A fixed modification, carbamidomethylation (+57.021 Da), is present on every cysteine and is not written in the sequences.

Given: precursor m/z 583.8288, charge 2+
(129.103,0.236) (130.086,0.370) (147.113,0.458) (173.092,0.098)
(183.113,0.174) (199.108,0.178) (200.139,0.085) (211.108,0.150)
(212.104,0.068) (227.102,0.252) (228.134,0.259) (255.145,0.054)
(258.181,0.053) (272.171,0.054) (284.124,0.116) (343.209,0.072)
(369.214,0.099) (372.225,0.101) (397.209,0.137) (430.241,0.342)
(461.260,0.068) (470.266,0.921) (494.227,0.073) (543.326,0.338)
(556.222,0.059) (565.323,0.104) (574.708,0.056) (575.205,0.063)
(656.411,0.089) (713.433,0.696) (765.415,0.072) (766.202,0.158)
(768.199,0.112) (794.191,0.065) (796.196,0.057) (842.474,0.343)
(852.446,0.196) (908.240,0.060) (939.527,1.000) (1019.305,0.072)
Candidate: LNPEGLISAPR (confidence 99%)
Modifications: none; Cleavages seen: 8 of 10; Neutral mass: 1165.643 Da; Residues whose order the peaks leave open: L1-N2, P10-R11
Assignments:
mz,ion
939.53,y9
470.27,y9++
713.43,y7
842.47,y8
430.24,y4
543.33,y5
228.13,b2
227.10,int(PE)
199.11,int(PE-CO)
211.11,b2-NH3
397.21,int(PEGL)
284.12,int(PEG)
369.21,int(ISAP)
656.41,y6
200.14,a2
494.23,b5-NH3
343.21,y3
212.10,int(NP)
461.26,y9-H2O++
255.15,y2-NH3
272.17,y2

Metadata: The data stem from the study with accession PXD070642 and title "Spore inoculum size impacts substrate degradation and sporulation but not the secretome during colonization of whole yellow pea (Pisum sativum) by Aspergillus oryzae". Species in the dataset: Lathyrus oleraceus and Aspergillus oryzae RIB40. Sample conditions: material: aqueous extract of colonized pea; time: 7 days; medium: whole yellow pea (solid-state fermentation). Digestion enzyme: trypsin. The mass spectrometer used for acquisition was Orbitrap Exploris 480.